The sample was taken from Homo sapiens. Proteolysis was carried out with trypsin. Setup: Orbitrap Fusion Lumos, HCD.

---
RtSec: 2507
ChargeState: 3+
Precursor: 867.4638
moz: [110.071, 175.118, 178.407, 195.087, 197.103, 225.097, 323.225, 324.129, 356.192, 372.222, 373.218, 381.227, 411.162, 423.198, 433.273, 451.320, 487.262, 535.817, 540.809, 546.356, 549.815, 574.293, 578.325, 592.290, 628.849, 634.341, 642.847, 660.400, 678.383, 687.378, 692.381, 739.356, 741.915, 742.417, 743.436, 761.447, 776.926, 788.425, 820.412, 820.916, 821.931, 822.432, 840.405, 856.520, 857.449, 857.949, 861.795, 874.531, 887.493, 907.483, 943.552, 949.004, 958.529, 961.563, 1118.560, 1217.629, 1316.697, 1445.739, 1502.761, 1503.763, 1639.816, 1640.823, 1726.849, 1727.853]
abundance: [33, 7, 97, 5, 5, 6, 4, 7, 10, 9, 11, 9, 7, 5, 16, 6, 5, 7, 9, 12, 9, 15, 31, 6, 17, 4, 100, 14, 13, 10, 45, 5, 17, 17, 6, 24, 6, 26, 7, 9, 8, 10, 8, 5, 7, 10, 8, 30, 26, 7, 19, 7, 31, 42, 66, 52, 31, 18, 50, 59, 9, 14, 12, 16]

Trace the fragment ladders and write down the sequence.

The precursor sits at m/z 867.4638 with charge 3+, so the neutral mass is 2599.370 Da.

y ladder (C-terminus first), start = water + proton (19.018):
y1 175.118: +156.100 = R
y3 373.218: +198.100 = a gap that fits P + T (order open)
y4 487.262: +114.044 = N
y5 574.293: +87.031 = S
y6 687.378: +113.085 = L/I
y7 788.425: +101.047 = T
y8 887.493: +99.068 = V
y9 958.529: +71.036 = A
y10 1118.560: +160.031 = C(+57.02)
y11 1217.629: +99.069 = V
y12 1316.697: +99.068 = V
y13 1445.739: +129.042 = E
y14 1502.761: +57.022 = G
y15 1639.816: +137.055 = H
y16 1726.849: +87.033 = S
The gap from the last y ion to the whole peptide (MH+) is 873.53, which corresponds to a gap of unknown composition

b-ion series, N-terminus onward, starting at 1.007 (a proton):
b1 433.273: +432.266 = Q with the terminal +304.21
b2 546.356: +113.083 = L/I
b3 660.400: +114.044 = N
b4 761.447: +101.047 = T
b5 874.531: +113.084 = L/I
b6 961.563: +87.032 = S

Partial sequence: [+304.2071]-QLNTLSHGEVVC[+57.0215]AVTLSN[198.100 Da]R. Mass does not tell L from I, so L stands for either.

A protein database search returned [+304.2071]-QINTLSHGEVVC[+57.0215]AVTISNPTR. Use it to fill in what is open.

198.100: PT, 198.100 by calculation
Whole peptide: calculated 2599.371 Da, measured 2599.370.

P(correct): 0.99
Labelled peaks:
* 110.071 = immonium H
* 175.118 = y1
* 195.087 = int HG
* 197.103 = int SH-CO
* 225.097 = int SH
* 324.129 = int HGE
* 356.192 = y3-NH3
* 373.218 = y3
* 411.162 = int SHGE
* 423.198 = int HGEV
* 433.273 = b1
* 487.262 = y4
* 540.809 = b7-H2O^2
* 546.356 = b2
* 549.815 = b7^2
* 574.293 = y5
* 578.325 = b8^2
* 642.847 = b9^2
* 660.400 = b3
* 687.378 = y6
* 692.381 = b10^2
* 741.915 = b11^2
* 742.417 = b11^2+i
* 743.436 = b4-H2O
* 761.447 = b4
* 788.425 = y7
* 820.412 = y15^2
* 820.916 = y15^2+i
* 821.931 = b12^2
* 822.432 = b12^2+i
* 856.520 = b5-H2O
* 857.449 = b13^2
* 857.949 = b13^2+i
* 861.795 = parent-NH3^3
* 874.531 = b5
* 887.493 = y8
* 943.552 = b6-H2O
* 958.529 = y9
* 961.563 = b6
* 1118.560 = y10
* 1217.629 = y11
* 1316.697 = y12
* 1445.739 = y13
* 1502.761 = y14
* 1503.763 = y14+i
* 1639.816 = y15
* 1640.823 = y15+i
* 1726.849 = y16
* 1727.853 = y16+i